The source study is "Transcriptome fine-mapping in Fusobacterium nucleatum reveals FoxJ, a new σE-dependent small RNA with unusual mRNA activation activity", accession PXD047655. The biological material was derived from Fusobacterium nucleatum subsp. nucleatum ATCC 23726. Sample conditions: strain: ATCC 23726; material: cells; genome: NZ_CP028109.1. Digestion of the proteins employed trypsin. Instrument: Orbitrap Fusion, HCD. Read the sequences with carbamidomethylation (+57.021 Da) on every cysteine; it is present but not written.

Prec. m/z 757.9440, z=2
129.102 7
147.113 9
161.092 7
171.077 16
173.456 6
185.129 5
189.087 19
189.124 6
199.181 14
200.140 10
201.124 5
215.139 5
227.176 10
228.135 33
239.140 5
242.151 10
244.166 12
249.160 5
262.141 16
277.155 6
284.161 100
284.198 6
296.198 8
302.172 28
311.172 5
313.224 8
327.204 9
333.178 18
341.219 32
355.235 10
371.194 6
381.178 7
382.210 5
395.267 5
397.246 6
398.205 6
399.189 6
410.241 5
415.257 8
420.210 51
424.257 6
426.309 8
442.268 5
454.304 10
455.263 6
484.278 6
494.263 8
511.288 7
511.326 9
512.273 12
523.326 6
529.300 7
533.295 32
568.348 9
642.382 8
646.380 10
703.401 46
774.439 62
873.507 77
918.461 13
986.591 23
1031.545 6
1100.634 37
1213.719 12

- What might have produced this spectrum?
  STLLNIVAGLLSADK
Probability: 0.99

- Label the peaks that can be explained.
  b3-H2O 284.161, y9 873.507, y8 774.439, y4 420.210, y7 703.401, y11 1100.634, int. LN 228.135, int. LLN 341.219, y5 533.295, b3 302.172, y10 986.591, b2 189.087, y3 333.178, y2 262.141, b2-H2O 171.077, int. LL-CO 199.181, b5-NH3 512.273, y12 1213.719, int. LN-CO 200.140, int. LL 227.176, int. LLNI 454.304, int. AGLL 355.235, int. AGL 242.151, y6 646.380, int. NIV 327.204, y1 147.113, b4 415.257, b6 642.382, a2 161.092, y1-H2O 129.102, b5 529.300, b5-H2O 511.288, int. IVA 284.198, b4-H2O 397.246, int. LS 201.124, int. TLLN 442.268, int. TL 215.139